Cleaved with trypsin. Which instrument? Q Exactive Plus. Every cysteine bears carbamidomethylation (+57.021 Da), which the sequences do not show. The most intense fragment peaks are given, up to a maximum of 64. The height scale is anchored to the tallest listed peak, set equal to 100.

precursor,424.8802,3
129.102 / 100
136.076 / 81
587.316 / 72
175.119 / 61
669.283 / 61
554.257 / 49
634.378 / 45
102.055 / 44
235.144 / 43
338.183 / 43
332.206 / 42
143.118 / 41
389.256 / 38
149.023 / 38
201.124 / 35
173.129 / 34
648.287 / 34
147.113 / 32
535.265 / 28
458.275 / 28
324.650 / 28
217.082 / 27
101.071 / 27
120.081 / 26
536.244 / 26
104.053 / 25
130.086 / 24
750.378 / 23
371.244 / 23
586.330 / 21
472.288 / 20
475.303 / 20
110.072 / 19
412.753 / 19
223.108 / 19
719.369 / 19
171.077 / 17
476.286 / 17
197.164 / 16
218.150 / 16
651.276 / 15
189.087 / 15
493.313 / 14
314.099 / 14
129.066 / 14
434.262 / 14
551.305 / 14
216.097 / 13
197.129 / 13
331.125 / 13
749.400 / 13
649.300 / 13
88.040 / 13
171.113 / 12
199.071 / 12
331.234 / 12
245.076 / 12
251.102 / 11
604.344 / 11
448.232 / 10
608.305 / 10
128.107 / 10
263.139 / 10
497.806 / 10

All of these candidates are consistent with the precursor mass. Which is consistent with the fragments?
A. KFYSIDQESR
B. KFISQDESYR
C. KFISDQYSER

B, that is, KFISQDESYR.

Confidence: confident
Assignments:
- 88.040: imm. D
- 101.071: imm. Q
- 102.055: imm. E
- 120.081: imm. F
- 136.076: imm. Y
- 175.119: y1+
- 331.125: internal-SQD
- 338.183: y2+
- 371.244: b3-H2O+
- 389.256: b3+
- 458.275: b4-H2O+
- 476.286: b4+
- 536.244: y4-H2O+
- 554.257: y4+
- 586.330: b5-H2O+
- 587.316: b5-NH3+
- 604.344: b5+
- 651.276: y5-H2O+
- 669.283: y5+
- 719.369: b6+